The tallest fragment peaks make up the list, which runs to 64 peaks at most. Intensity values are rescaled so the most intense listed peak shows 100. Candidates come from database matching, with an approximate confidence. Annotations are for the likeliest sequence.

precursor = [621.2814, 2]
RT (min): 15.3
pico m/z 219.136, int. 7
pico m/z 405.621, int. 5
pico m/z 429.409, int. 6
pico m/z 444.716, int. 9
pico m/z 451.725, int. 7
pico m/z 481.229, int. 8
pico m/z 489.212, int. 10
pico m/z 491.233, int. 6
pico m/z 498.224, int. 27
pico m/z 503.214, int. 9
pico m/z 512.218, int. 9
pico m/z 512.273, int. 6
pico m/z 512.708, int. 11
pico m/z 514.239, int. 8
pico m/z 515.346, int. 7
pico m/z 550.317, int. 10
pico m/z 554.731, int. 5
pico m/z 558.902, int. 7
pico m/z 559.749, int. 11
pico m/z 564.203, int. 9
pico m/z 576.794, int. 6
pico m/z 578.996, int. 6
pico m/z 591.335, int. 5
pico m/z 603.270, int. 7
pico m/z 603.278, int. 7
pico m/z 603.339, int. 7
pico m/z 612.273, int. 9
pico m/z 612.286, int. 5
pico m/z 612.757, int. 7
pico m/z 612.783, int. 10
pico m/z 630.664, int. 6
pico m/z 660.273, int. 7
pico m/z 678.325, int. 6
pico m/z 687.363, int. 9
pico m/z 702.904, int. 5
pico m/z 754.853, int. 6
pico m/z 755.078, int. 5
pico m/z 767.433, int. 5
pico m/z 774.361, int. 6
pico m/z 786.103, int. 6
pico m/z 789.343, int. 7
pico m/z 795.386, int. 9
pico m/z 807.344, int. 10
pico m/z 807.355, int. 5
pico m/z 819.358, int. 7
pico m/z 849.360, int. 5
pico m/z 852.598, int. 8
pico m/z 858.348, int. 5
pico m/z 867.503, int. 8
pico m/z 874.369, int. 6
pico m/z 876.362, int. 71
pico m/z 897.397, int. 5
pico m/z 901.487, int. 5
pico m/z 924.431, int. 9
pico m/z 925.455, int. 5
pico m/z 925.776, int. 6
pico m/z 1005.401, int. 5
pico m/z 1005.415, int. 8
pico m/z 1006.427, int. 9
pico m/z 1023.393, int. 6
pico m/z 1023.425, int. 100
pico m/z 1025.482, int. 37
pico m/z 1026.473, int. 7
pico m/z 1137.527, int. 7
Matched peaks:
219.136 y(2)
503.214 b(9)-18^2
512.218 b(9)^2
559.749 b(10)-18^2
612.273 p-18^2
795.386 y(7)
858.348 b(8)-18
876.362 b(8)
924.431 y(8)
1005.415 b(9)-18
1006.427 b(9)-18 isotope
1023.425 b(9)
1025.482 y(9)
Best candidate: TDTEDKGEFLS
How sure: near certain
Alternative assignments: -
Mods: none
Molecular formula: C52H80N12O23
Monoisotopic mass: 1240.5459 Da
Mass error: +1.9 ppm
Share of listed intensity explained: 45%
Backbone bonds with an ion: 5 of 10
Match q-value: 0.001
Protein: Fibrinogen alpha chain (Fga, E9PV24)

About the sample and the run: The sample was obtained from Mus musculus. Sample conditions: material: liver; extract: endogenous peptide extract. The experiment did not involve protease digestion of the sample. Spectra from timsTOF HT.